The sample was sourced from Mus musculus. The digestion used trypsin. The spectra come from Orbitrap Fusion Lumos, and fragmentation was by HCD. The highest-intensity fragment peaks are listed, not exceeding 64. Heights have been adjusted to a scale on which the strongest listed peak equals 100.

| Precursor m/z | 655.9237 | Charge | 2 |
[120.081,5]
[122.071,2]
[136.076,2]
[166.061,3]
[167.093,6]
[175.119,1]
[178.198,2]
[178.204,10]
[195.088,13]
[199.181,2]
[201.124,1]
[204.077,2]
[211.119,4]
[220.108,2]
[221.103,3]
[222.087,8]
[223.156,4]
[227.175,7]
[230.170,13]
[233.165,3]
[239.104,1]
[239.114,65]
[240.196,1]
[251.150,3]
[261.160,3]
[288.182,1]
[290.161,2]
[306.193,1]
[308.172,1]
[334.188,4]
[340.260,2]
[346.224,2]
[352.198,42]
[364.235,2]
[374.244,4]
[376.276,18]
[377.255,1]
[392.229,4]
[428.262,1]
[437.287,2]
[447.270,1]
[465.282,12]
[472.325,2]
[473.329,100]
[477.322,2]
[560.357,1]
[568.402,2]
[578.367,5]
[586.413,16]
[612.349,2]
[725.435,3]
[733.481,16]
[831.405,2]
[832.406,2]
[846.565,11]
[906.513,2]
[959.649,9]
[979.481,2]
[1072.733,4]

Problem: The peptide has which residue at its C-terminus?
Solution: It is lysine (K).

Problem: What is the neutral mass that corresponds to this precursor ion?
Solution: Subtract 1.00728 from the m/z and multiply the result by 2: 1309.833 Da.

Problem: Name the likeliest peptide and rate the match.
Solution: THILLFLPK[+229.1629], 0.99

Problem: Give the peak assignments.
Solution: imm F 120.081, int IL-CO 199.181, a2 211.119, b2-H2O 221.103, int HI-CO 223.156, int IL 227.175, tag ion 230.170, int LF-CO 233.165, b2 239.114, int HI 251.150, int LF 261.160, b3-H2O 334.188, int ILL 340.260, b3 352.198, int HIL 364.235, int LLF 374.244, y1 376.276, a4 437.287, b4-H2O 447.270, b4 465.282, y2 473.329, int HILL 477.322, b5-H2O 560.357, y3-H2O 568.402, b5 578.367, y3 586.413, b6 725.435, y4 733.481, y5 846.565, y6 959.649, y7 1072.733

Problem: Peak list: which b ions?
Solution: b2, b3, b4, b5 and b6.

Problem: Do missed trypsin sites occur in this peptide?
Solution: Zero.

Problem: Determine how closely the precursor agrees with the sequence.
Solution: The deviation from the calculated m/z of 655.9235 is +0.3 ppm.